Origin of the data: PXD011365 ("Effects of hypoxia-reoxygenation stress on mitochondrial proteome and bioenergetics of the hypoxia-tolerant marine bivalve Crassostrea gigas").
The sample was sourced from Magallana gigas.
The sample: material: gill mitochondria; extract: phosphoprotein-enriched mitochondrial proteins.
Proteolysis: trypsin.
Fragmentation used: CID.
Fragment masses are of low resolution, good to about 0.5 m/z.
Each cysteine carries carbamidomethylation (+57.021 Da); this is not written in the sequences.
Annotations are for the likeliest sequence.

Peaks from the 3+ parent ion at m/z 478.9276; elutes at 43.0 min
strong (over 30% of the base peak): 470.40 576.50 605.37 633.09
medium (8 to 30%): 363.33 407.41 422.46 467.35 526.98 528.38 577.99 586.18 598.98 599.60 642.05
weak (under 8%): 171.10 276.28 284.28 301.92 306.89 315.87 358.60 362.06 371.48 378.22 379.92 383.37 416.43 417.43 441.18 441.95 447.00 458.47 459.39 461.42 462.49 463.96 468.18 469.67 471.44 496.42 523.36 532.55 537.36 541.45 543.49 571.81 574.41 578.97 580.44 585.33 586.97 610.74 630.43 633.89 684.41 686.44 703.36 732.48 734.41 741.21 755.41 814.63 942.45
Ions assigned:
- y9++, 441.95
- y10++, 470.40
- y11++, 526.98
- y12++, 576.50
- y13++, 633.09
- y13+++, 422.46
- b2+, 171.10
- b3+, 284.28
- b4+, 383.37
- b5+, 496.42
Best hit: GIIVIGGGGESHPNK, probability 98%
Formula: C62H103N19O20
Intensity explained: 35%
Cleavages seen: 5 of 14
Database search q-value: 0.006
Source protein: PITH domain-containing protein (CGI_10021984, K1QGE0)
Position in protein: 90-104
Protein's organism: Magallana gigas
Precursor neutral mass: 1433.761 Da
Residues whose order the peaks leave open: G1-I2, G7-K15